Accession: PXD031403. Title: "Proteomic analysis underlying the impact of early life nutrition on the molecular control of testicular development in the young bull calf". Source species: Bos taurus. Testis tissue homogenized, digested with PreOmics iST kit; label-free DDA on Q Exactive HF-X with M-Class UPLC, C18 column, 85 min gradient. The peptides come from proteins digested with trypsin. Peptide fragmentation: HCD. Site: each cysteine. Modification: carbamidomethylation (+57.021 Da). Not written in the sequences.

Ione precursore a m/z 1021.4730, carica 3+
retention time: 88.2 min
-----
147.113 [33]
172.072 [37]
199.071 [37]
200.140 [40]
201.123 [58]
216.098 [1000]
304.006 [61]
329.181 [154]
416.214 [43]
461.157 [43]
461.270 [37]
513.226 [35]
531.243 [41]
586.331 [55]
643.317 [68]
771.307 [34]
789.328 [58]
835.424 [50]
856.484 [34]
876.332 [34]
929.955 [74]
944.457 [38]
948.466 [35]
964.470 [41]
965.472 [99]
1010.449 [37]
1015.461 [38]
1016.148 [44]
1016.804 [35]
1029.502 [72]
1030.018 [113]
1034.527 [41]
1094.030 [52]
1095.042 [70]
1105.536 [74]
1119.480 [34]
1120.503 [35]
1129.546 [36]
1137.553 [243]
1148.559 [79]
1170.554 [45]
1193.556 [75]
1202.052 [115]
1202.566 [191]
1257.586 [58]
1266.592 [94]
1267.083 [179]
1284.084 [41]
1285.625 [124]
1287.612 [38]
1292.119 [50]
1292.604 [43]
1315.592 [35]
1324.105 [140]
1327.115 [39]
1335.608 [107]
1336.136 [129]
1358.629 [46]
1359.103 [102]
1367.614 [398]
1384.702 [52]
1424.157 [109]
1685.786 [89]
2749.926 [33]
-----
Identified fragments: 147.113 [y1 +K], 461.270 [y4 +QSV], 835.424 [y7 +NLM[Oxidation]], 1034.527 [y9 +AQ], 1148.559 [y10 +N], 1285.625 [y11 +H], 643.317 [y11++], 1384.702 [y12 +V], 929.955 [y16++], 965.472 [y17++ +A], 1029.502 [y18++ +Q], 1094.030 [y19++ +E], 1137.553 [y20++ +S], 1202.052 [y21++ +E], 1266.592 [y22++ +E], 1324.105 [y23++ +D], 1367.614 [y24++ +S], 1424.157 [y25++ +I], 216.098 [b2 +TN], 329.181 [b3 +I], 416.214 [b4 +S], 531.243 [b5 +D], 789.328 [b7 +EE], 1193.556 [y21-NH3++], 1257.586 [y22-H2O++], 1315.592 [y23-NH3++], 1335.608 [y24-CH4SO++], 1358.629 [y24-H2O++], 1359.103 [y24-NH3++], 199.071 [b2-NH3], 513.226 [b5-H2O], 771.307 [b7-H2O], 1015.461 [precursor-H2O+++], 201.123 [int(IS)], 1267.083 [y22++ isotope]
Hits: {"TNISDEESEQATEMLVHNAQNLM[Oxidation]QSVK": "99%"}
Monoisotopic mass: 3061.3968 Da; Error: +0.1 ppm; Explained intensity: 71%; Backbone bonds with an ion: 17 of 26; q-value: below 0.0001; Observed mass: 3061.397 Da; Stretches of unproven order: T1-N2, T12-L15, A19-Q20, N21-M23, Q24-V26